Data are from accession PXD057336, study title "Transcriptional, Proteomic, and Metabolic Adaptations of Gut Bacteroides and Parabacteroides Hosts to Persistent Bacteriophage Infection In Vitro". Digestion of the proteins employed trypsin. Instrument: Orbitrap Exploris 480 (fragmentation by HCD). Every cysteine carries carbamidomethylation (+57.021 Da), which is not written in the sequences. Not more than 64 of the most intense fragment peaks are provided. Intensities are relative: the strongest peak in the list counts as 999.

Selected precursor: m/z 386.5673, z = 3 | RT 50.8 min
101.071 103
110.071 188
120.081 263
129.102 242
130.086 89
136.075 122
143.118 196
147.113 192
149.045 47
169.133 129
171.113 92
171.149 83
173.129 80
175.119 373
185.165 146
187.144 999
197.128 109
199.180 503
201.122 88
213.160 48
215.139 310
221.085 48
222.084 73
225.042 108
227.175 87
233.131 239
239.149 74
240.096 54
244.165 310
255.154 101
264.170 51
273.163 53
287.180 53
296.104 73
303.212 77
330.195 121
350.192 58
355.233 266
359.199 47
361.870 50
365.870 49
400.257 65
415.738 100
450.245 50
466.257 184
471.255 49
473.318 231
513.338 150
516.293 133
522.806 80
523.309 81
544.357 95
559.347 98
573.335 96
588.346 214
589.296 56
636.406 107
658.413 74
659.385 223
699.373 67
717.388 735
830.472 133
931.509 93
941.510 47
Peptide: IITIEDGIRK (secure)
Mods: none; Chemical formula: C51H92N14O16; Mass error: -1.3 ppm; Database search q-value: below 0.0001; Protein match: 1-deoxy-D-xylulose-5-phosphate synthase (dxs, A0A139LEV4); Location: 600-609; Observed mass: 1156.680 Da; Stretches of unproven order: G7-I8
Ion assignments: [(129.102, "y1-18"), (130.086, "y1-17"), (147.113, "y1"), (199.180, "a2"), (227.175, "b2"), (303.212, "y2"), (350.192, "y6-18^2+"), (359.199, "y6^2+"), (415.738, "y7^2+"), (473.318, "y4"), (522.806, "y9^2+"), (523.309, "y9^2+ iso1"), (588.346, "y5"), (699.373, "y6-18"), (717.388, "y6"), (830.472, "y7"), (931.509, "y8")]